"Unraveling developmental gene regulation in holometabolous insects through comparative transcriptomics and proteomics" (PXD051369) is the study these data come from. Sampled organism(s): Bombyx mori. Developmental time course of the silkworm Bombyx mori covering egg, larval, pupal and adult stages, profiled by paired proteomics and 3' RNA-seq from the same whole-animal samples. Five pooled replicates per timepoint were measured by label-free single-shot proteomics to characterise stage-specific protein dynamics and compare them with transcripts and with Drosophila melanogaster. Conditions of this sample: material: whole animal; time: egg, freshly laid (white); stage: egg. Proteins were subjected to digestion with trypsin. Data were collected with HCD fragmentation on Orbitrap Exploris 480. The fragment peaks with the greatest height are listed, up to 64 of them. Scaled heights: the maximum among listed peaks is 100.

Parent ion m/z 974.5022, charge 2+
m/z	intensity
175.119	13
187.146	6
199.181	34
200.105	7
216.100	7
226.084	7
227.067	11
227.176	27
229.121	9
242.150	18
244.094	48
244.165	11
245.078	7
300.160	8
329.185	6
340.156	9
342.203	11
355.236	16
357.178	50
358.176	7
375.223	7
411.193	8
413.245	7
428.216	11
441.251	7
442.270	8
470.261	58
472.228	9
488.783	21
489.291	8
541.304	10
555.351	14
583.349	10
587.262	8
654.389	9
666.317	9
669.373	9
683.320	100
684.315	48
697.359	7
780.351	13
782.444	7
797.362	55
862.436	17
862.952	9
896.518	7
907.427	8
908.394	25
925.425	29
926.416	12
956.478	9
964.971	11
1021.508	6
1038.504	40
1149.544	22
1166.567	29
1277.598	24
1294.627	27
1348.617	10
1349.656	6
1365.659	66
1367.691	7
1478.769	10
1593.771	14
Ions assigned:
- 199.181: a2
- 200.105: internal AQ
- 216.100: internal QD-28
- 227.176: b2
- 229.121: internal DI
- 242.150: internal LQ
- 244.094: internal QD
- 244.165: y2
- 355.236: b3
- 357.178: internal LQD
- 358.176: y3-17
- 428.216: internal QDIA
- 441.251: internal IAQQ
- 442.270: a4
- 470.261: b4
- 472.228: y4
- 555.351: a5
- 583.349: b5
- 654.389: b6
- 683.320: y6
- 782.444: b7
- 797.362: y7
- 908.394: y8-17
- 925.425: y8
- 1038.504: y9
- 1149.544: y10-17
- 1166.567: y10
- 1277.598: y11-17
- 1294.627: y11
- 1348.617: y12-17
- 1365.659: y12
- 1478.769: y13
- 1593.771: y14
Peptide: ILQDIAQQLQNPNN[-17.0265]MPK [possible, 50%] or ILQDIAQQLQNPN[-17.0265]NMPK [unlikely, 10%] or something else [possible, 40%]
Localization is not certain.